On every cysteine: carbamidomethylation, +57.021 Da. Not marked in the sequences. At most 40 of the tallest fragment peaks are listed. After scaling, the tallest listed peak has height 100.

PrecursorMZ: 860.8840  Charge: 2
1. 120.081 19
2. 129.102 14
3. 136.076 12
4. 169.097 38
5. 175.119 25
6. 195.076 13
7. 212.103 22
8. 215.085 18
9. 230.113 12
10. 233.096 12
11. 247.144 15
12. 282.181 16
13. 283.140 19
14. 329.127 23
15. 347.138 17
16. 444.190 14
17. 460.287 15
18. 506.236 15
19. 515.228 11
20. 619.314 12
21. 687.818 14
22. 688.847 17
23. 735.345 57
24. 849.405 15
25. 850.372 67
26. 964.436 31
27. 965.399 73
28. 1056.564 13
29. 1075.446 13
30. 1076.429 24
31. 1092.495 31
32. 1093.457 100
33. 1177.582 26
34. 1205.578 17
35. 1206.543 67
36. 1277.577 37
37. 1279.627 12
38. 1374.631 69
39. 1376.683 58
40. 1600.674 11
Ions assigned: 120.081 = immonium F; 136.076 = immonium Y; 169.097 = int PA; 175.119 = y(1); 212.103 = int NP; 215.085 = b(2)-H2O; 233.096 = b(2); 282.181 = int PAI; 283.140 = int NPA; 329.127 = b(3)-H2O; 347.138 = b(3); 444.190 = b(4); 515.228 = b(5); 687.818 = y(11)++; 735.345 = y(5); 850.372 = y(6); 965.399 = y(7); 1075.446 = y(8)-H2O; 1076.429 = y(8)-NH3; 1093.457 = y(8); 1206.543 = y(9); 1277.577 = y(10); 1374.631 = y(11)
First choice: MTNPAIQN(deam)DFSYYR
Confidence in the match: very high
Next best: none close
Modified residues: deamidation on N8
Elemental formula: C76H109N19O25S
Calculated monoisotopic mass: 1719.7563 Da
Protein's organism: Homo sapiens
Measured neutral mass: 1719.753 Da

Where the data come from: Origin (species): Homo sapiens. Recorded for this sample: clinical group: histologically normal; time: adult; material: spinal cord; extract: basic reversed-phase peptide fractionation; method: basic reversed-phase fractionation, LTQ Orbitrap Elite; fraction: 06. Proteolysis: trypsin. The data were collected using HCD fragmentation.